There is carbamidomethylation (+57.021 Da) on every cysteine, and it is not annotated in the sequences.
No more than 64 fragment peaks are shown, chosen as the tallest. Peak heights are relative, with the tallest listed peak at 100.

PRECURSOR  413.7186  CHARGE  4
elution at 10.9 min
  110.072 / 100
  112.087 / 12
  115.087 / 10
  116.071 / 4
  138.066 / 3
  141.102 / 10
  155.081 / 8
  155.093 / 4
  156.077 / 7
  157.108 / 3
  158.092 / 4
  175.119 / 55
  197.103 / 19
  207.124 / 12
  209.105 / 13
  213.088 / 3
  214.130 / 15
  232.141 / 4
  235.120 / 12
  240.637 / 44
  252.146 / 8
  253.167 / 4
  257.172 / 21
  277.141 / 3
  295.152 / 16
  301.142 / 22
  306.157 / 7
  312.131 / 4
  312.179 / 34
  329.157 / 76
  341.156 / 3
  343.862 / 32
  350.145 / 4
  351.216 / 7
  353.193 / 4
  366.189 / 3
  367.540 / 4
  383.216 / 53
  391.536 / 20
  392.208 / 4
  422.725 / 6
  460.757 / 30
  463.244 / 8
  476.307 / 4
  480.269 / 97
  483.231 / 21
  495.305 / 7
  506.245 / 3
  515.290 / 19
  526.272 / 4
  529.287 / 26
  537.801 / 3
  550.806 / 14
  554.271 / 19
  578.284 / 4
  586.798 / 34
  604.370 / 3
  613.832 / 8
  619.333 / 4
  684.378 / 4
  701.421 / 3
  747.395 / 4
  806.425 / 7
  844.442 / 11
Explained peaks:
m/z 175.119: y1 +R
m/z 312.179: y2 +H
m/z 383.216: y3 +A
m/z 480.269: y4 +P
m/z 240.637: y4^2+
m/z 277.141: y7^3+ +PHD
m/z 613.832: y11^2+
m/z 214.130: b2 +GR
m/z 329.157: b3 +D
m/z 483.231: b5 +PG
m/z 554.271: b6 +A
m/z 460.757: b9^2+ +LRP
m/z 529.287: b10^2+ +H
m/z 353.193: b10^3+
m/z 586.798: b11^2+ +D
m/z 391.536: b11^3+
m/z 157.108: y1-H2O
m/z 158.092: y1-NH3
m/z 295.152: y2-NH3
m/z 366.189: y3-NH3
m/z 463.244: y4-NH3
m/z 197.103: b2-NH3
m/z 312.131: b3-NH3
m/z 156.077: b3-H2O^2+
m/z 806.425: b8-NH3
m/z 578.284: b11-NH3^2+
m/z 526.272: a6
m/z 155.081: internal PG
m/z 207.124: internal PH-CO
m/z 209.105: internal AH
m/z 213.088: internal DP
m/z 235.120: internal PH
m/z 306.157: internal PAH
m/z 350.145: internal PHD
m/z 495.305: internal PGALR
m/z 506.245: internal RPHD
m/z 110.072: imm(H)
m/z 112.087: imm(R-NH3)
Hits:
#1 GRDPGALRPHDPAHR	0.99
Modifications: none
Elemental formula: C69H110N28O20
Cleavages seen: 12 of 14
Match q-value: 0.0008
Taxon: Homo sapiens
Precursor neutral mass: 1650.845 Da

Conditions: Sample: Homo sapiens. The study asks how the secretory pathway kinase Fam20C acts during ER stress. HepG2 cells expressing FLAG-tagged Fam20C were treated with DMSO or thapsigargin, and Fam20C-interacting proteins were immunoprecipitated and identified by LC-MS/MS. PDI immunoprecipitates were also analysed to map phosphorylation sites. Sample details: strain: HepG2; material: cells; genotype: FLAG-tagged Fam20C overexpression; extract: anti-FLAG immunoprecipitation, in-gel digest. Proteolytic enzyme: trypsin. Instrument: Q Exactive, HCD.